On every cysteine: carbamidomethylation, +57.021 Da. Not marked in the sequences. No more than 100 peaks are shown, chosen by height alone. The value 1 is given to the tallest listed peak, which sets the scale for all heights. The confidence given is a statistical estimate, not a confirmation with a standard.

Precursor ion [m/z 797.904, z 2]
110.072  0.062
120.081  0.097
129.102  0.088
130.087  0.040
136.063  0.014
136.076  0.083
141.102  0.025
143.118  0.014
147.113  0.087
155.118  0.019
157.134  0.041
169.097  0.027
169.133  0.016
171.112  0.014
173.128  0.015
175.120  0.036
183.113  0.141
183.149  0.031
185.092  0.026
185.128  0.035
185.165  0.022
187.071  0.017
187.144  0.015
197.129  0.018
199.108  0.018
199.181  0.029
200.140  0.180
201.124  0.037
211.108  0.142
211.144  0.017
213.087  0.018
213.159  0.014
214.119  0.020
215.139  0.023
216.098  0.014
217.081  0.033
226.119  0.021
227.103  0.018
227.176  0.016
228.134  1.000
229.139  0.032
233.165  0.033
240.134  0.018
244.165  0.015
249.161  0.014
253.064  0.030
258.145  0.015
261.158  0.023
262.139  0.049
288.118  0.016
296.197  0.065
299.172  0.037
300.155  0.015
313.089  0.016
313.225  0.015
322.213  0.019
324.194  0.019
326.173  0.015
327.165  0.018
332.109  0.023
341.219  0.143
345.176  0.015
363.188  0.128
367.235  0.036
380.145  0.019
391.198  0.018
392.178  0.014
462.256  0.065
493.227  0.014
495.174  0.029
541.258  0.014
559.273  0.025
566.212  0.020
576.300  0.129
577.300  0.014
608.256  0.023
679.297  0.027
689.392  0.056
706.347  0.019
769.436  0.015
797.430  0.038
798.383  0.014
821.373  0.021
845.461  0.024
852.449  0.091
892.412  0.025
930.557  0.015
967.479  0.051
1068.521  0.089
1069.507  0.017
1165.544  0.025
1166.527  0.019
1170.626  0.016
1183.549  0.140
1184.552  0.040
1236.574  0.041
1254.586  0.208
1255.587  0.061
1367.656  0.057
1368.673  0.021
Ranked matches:
  LNIADTDYLNVTDK (firm, 99%)
Elemental formula: C69H111N17O26
Calculated mass: 1593.7886 Da
Bonds covered: 11 of 13
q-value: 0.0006
Source protein: Mitochondrial prohibitin complex protein 2 (phb-2, P50093)
Taxon: Caenorhabditis elegans
Precursor neutral mass: 1593.793 Da
Specificity: one end was not made by the enzyme
Peak annotations: 129.102 y1-H2O, 130.087 y1-NH3, 136.076 Imm-Y, 147.113 y1, 157.134 int IA-CO, 173.128 int VT-CO, 183.113 int VT-H2O, 185.128 int IA, 187.071 int AD, 200.140 a2, 201.124 int VT, 211.108 b2-NH3, 214.119 int NV, 217.081 int DT, 228.134 b2, 229.139 b2 13C, 262.139 y2, 288.118 int ADT, 299.172 int NIA, 300.155 int IAD, 313.225 a3, 324.194 b3-NH3, 332.109 int DTD, 341.219 b3, 345.176 y3-H2O, 363.188 y3, 380.145 int TDY, 391.198 int YLN, 462.256 y4, 493.227 int TDYL, 495.174 int DTDY, 559.273 y5-NH3, 576.300 y5, 577.300 y5 13C, 852.449 y7, 967.479 y8, 1068.521 y9, 1165.544 y10-H2O, 1166.527 y10-NH3, 1183.549 y10, 1184.552 y10 13C, 1236.574 y11-H2O, 1254.586 y11, 1255.587 y11 13C

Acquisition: Organisms in this study: Caenorhabditis elegans and Homo sapiens. Proteins were subjected to digestion with trypsin. The instrument in this experiment was Q Exactive HF; ions were fragmented by HCD.